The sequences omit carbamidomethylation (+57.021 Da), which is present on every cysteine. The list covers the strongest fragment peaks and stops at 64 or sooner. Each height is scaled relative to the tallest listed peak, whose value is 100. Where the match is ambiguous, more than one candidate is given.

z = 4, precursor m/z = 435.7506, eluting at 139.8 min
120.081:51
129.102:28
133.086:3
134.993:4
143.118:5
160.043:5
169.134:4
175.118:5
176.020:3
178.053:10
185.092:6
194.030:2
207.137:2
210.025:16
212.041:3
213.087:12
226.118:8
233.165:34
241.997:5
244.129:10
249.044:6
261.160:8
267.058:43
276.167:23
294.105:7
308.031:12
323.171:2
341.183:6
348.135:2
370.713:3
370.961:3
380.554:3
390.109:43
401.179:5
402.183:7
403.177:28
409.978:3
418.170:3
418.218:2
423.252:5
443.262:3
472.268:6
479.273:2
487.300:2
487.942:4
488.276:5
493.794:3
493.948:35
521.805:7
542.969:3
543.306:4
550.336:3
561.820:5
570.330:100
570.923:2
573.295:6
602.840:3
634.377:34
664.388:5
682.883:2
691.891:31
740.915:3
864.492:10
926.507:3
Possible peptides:
* IFPDKPVTLRPAETR	0.99
Elemental formula: C79H130N22O22
Monoisotopic mass: 1738.9730 Da
Error: +0.2 ppm
Explained intensity: 57%
Bond coverage: 10 of 14
Source protein: Large ribosomal subunit protein uL16c (rpl16, Q3C1L8)
Neutral mass: 1738.973 Da
Labelled peaks: y1 = 175.118; y2 = 276.167; y5 = 573.295; y8(2+) = 472.268; y9(2+) = 521.805; y10(2+) = 570.330; y10(3+) = 380.554; y11(2+) = 634.377; y11(3+) = 423.252; y12(2+) = 691.891; y13(3+) = 493.948; y13(4+) = 370.713; y14(3+) = 542.969; b2 = 261.160; y8-NH3 = 926.507; y10-NH3(2+) = 561.820; y12-H2O(2+) = 682.883; b6-NH3(2+) = 341.183; a2 = 233.165; internal-PD-CO = 185.092; internal-PD = 213.087; internal-DK = 244.129; imm(F) = 120.081; y13(4+)+i = 370.961; y14(3+)+i = 543.306

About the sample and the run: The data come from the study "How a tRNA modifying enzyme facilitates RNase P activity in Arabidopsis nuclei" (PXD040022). Sample from Nicotiana benthamiana. Conditions of this sample: material: leaves; extract: immunoprecipitation. For digestion, trypsin was used. Instrument used: Q Exactive.